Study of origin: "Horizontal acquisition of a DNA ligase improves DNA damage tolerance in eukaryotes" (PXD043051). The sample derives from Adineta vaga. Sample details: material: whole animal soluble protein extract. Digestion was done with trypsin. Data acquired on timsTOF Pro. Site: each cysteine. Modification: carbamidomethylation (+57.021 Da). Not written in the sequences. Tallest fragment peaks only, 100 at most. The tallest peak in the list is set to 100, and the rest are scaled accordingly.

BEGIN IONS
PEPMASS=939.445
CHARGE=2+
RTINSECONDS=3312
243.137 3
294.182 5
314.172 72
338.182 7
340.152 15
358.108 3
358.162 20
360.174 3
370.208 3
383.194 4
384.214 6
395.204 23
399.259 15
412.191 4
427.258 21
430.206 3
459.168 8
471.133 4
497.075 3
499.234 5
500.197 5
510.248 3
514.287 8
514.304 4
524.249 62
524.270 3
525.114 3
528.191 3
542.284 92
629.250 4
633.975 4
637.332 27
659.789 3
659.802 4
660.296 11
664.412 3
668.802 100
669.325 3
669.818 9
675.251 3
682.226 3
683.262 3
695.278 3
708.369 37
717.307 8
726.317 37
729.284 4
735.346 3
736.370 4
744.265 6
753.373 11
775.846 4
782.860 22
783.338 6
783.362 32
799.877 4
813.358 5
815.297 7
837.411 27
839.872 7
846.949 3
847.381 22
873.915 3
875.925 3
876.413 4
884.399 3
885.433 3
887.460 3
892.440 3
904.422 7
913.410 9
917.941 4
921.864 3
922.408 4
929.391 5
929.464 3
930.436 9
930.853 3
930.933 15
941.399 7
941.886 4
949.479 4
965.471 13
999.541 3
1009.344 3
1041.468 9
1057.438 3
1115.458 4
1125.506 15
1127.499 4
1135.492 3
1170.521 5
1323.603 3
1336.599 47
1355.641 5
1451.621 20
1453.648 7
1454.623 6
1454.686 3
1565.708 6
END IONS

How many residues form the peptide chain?
It has 16 residues.

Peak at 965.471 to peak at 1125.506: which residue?
Spacing 160.035 -> cysteine (C) with carbamidomethylation, residue mass 160.031.

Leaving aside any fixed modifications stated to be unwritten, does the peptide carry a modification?
None to report.

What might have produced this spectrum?
ALEIDPNCQEAIEGYR
How sure: 0.99
Competing matches: none close

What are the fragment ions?
243.137 int. LE, 314.172 b3, 338.182 y2, 340.152 int. EID-H2O, 358.162 int. EID, 395.204 y3, 399.259 a4, 427.258 b4, 500.197 int. PNCQ, 514.287 a5, 524.249 y4, 524.270 b5-H2O, 542.284 b5, 637.332 y5, 659.802 y11-H2O 2+, 660.296 y11-NH3 2+, 668.802 y11 2+, 708.369 y6, 717.307 y12-H2O 2+, 726.317 y12 2+, 753.373 b7, 782.860 y13 2+, 783.362 y13 2+ iso1, 837.411 y7, 847.381 y14 2+, 913.410 b8, 930.436 precursor-H2O 2+, 930.933 precursor-NH3 2+, 965.471 y8, 1041.468 b9, 1125.506 y9, 1170.521 b10, 1336.599 y11, 1451.621 y12

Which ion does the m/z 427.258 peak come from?
m/z 427.258 is b4: the first 4 residues (ALEI), charge 1+.